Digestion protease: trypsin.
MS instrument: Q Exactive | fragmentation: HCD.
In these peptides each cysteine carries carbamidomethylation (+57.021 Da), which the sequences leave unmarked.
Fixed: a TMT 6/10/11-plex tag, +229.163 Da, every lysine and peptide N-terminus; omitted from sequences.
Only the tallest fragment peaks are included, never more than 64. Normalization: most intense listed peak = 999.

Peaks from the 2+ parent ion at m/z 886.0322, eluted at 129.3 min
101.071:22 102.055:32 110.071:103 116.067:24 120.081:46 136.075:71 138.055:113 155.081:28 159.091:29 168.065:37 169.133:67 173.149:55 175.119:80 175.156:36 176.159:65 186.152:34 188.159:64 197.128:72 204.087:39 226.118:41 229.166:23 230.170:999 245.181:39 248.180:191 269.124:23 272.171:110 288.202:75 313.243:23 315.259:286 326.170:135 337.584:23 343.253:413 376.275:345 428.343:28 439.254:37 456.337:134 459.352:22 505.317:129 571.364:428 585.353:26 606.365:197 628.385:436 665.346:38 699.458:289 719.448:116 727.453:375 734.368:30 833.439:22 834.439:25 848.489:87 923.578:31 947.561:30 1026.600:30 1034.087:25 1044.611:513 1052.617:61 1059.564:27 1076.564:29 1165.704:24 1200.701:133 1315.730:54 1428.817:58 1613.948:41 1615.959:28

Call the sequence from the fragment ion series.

In neutral form, the 2+ precursor at m/z 886.0322 has a mass of 1770.050 Da.

y ladder from the C-terminus, baseline water + proton = 19.018:
y1 376.275: +357.257 = K(+229.16)
y2 505.317: +129.042 = E
y3 606.365: +101.048 = T
y4 719.448: +113.083 = L/I
y5 848.489: +129.041 = E
y6 947.561: +99.072 = V
y7 1044.611: +97.050 = P
y? 1200.701: +156.090 = perhaps R, or G + V (order unknown)
y? 1315.730: +115.029 = D
y? 1428.817: +113.087 = L/I
From the end of the y ladder to the whole peptide (MH+): 342.24 = L/I with the terminal +229.16

Starting from a proton (1.007), the b series reads from the N-terminus:
b1 343.253: +342.246 = L/I with the terminal +229.16
b2 456.337: +113.084 = L/I
b3 571.364: +115.027 = D
b4 628.385: +57.021 = G
b5 727.453: +99.068 = V
b7 923.578: +196.125 = perhaps P + V (order unknown)
b8 1052.617: +129.039 = E
b9 1165.704: +113.087 = L/I
The last b ion falls 587.34 short of MH+ minus water, which corresponds to an open gap

Record: peptide IIDGVPVEITEK, matched; mass 1770.054 Da, calculated. The ladders do not distinguish L from I.

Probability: 99%
What each peak is: 102.055 Imm-E, 169.133 internal VP-CO, 197.128 internal VP, 230.170 tag ion, 315.259 a1, 326.170 internal PVE, 343.253 b1, 376.275 y1, 428.343 a2, 439.254 internal PVEI, 456.337 b2, 505.317 y2, 571.364 b3, 606.365 y3, 628.385 b4, 699.458 a5, 719.448 y4, 727.453 b5, 848.489 y5, 923.578 b7, 947.561 y6, 1026.600 y7-H2O, 1044.611 y7, 1052.617 b8, 1165.704 b9, 1200.701 y9, 1315.730 y10, 1428.817 y11